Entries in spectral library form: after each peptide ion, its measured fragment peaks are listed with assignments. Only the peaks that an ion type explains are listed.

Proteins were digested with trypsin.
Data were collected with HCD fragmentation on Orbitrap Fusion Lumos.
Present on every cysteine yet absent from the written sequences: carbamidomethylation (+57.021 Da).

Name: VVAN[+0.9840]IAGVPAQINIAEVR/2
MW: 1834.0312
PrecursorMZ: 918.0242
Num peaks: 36
171.149 7 a2
175.119 3 y1
199.145 9 b2
228.135 2 internal IN
242.150 1 internal QI
270.182 2 b3
274.188 5 y2
286.140 6 internal VAN[+0.9840]
297.156 3 internal PAQ
300.156 4 internal AN[+0.9840]I
341.220 2 internal INI
357.177 3 internal N[+0.9840]IAG
371.193 2 internal AN[+0.9840]IA
385.209 12 b4
399.225 5 internal VAN[+0.9840]I
428.216 2 internal NIAE
474.269 2 y4
498.296 3 b5
524.287 2 internal PAQIN
569.332 1 b6
598.358 3 a7
608.346 1 b7-H2O
626.353 8 b7
637.373 2 internal PAQINI
701.400 3 y6
725.426 1 b8
814.481 2 y7
942.539 2 y8
1013.575 2 y9
1093.603 3 y10-NH3
1110.629 100 y10
1209.695 5 y11
1266.721 22 y12
1337.758 18 y13
1450.844 3 y14
1565.869 1 y15
Posterior probability: 0.99